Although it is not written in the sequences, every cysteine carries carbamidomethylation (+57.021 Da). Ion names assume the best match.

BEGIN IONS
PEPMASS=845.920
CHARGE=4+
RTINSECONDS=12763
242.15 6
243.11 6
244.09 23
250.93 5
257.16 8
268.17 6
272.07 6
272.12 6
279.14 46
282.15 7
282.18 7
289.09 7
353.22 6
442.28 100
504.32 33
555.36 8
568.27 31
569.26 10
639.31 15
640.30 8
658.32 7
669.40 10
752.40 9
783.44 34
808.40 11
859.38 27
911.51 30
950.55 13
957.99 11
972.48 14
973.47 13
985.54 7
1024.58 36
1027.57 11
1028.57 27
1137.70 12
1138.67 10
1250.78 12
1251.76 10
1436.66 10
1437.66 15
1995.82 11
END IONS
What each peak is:
| m/z | ion |
|---|---|
| 442.28 | y4 |
| 555.36 | y5 +L |
| 669.40 | y6 +N |
| 783.44 | y7 +N |
| 911.51 | y8 +Q |
| 1024.58 | y9 +L |
| 1250.78 | y11 +LL |
| 257.16 | y2-NH3 |
| 957.99 | y17-NH3++ |
| 568.27 | b6-H2O |
| 569.26 | b6-NH3 |
| 639.31 | b7-H2O |
| 640.30 | b7-NH3 |
| 752.40 | b8-H2O |
| 242.15 | internal LQ |
| 243.11 | internal QN |
| 268.17 | internal PAV |
| 282.18 | internal LPA |
| 289.09 | internal CQ |
Sequence: ETGANLAICQWGFDDEANHLLLQNNLPAVR picked at isotope +1 0.60
Precursor neutral mass: 3379.651 Da (M+1 peak)

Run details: Sample: Homo sapiens. Protease used: trypsin. Spectra were acquired by HCD fragmentation.